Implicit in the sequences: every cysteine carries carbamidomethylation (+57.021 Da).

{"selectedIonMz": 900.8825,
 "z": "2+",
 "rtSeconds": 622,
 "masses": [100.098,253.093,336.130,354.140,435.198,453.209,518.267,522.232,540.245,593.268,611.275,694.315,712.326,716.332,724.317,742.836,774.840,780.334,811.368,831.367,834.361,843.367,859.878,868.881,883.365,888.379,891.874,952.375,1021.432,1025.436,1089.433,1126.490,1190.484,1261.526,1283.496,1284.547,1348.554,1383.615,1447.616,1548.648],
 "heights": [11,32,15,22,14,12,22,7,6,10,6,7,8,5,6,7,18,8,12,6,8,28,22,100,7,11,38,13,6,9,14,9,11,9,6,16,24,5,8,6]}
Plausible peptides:
1. DHTVSATHGDM(ox)DQNTR (confidence 99%)
PTMs: oxidation on M11
Elemental formula: C69H109N25O30S
Precursor error: +0.6 ppm
Backbone bonds with an ion: 10 of 15
Protein: RNA helicase (AXG93_3661s1020, A0A176VKJ8)
Residues: 351-366
Protein's organism: Marchantia polymorpha
Residues the ladder does not order: G9-D10, M11-D12, Q13-R16
Peak labels: {"253.093": "b2", "336.130": "b3-H2O", "354.140": "b3", "435.198": "b4-H2O", "453.209": "b4", "518.267": "y4", "522.232": "b5-H2O", "540.245": "b5", "593.268": "b6-H2O", "611.275": "b6", "694.315": "b7-H2O", "712.326": "b7", "716.332": "y6-CH4SO", "724.317": "y13++", "742.836": "y14-CH4SO++", "774.840": "y14++", "780.334": "y6", "811.368": "y15-CH4SO++", "831.367": "b8-H2O", "834.361": "y15-H2O++", "843.367": "y15++", "868.881": "precursor-CH4SO++", "888.379": "y8-CH4SO", "891.874": "precursor-H2O++", "952.375": "y8", "1021.432": "b10", "1025.436": "y9-CH4SO", "1089.433": "y9", "1126.490": "y10-CH4SO", "1190.484": "y10", "1261.526": "y11", "1283.496": "b12", "1284.547": "y12-CH4SO", "1348.554": "y12", "1383.615": "y13-CH4SO", "1447.616": "y13", "1548.648": "y14"}

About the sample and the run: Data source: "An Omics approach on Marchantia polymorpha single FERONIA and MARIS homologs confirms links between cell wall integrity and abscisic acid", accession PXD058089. The sample material stems from Marchantia polymorpha. Proteolytic enzyme: trypsin. Precursors were fragmented using HCD; instrument: Q Exactive Plus.